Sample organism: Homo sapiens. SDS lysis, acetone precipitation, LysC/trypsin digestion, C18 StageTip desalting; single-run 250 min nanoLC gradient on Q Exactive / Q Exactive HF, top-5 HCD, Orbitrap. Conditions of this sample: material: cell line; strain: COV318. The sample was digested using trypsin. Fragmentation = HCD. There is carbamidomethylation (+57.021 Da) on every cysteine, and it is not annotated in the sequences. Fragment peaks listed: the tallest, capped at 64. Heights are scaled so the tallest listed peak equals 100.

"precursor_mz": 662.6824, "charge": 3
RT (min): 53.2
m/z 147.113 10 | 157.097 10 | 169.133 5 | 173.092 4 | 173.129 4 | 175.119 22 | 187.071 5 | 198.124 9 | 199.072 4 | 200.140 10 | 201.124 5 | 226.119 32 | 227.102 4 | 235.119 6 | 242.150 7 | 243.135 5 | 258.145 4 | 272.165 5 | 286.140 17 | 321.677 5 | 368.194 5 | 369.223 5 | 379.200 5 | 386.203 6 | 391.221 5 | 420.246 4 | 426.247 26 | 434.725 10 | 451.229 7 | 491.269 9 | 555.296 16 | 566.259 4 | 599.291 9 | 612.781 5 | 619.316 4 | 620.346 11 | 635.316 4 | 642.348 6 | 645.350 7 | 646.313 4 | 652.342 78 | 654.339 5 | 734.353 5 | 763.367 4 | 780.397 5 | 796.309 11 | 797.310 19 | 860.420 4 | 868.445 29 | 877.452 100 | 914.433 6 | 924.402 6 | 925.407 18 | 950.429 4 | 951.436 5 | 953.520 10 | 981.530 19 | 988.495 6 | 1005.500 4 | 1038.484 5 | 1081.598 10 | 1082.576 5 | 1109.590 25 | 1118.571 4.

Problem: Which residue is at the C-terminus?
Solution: Arginine (R).

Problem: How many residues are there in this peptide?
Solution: Peptide length = 18 residues.

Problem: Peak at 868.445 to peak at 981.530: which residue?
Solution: Gap 113.085: leucine or isoleucine (L/I), residue mass 113.084.

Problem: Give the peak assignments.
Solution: 175.119 -> y1+; 187.071 -> internal-EG; 198.124 -> internal-QP-CO; 226.119 -> internal-QP; 227.102 -> internal-PE; 235.119 -> b2+; 242.150 -> internal-LQ; 243.135 -> internal-EL; 321.677 -> b6++; 369.223 -> y3+; 391.221 -> b3+; 426.247 -> y4+; 434.725 -> b8++; 451.229 -> internal-QPQP; 491.269 -> b9++; 555.296 -> y5+; 635.316 -> y6-NH3+; 642.348 -> b6+; 652.342 -> y6+; 763.367 -> y7-NH3+; 780.397 -> y7+; 860.420 -> y8-NH3+; 868.445 -> b8+; 877.452 -> y8+; 981.530 -> b9+; 988.495 -> y9-NH3+; 1005.500 -> y9+; 1081.598 -> a10+; 1109.590 -> b10+

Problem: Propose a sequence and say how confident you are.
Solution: PHRGPPPELQPQPEGPPR (99%)

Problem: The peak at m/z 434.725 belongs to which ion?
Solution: m/z: 434.725 | Ion: b8++ | Description: the first 8 residues (PHRGPPPE), charge 2+

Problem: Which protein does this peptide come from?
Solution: Laminin subunit alpha-5 (LAMA5, O15230), residues 3226 to 3243.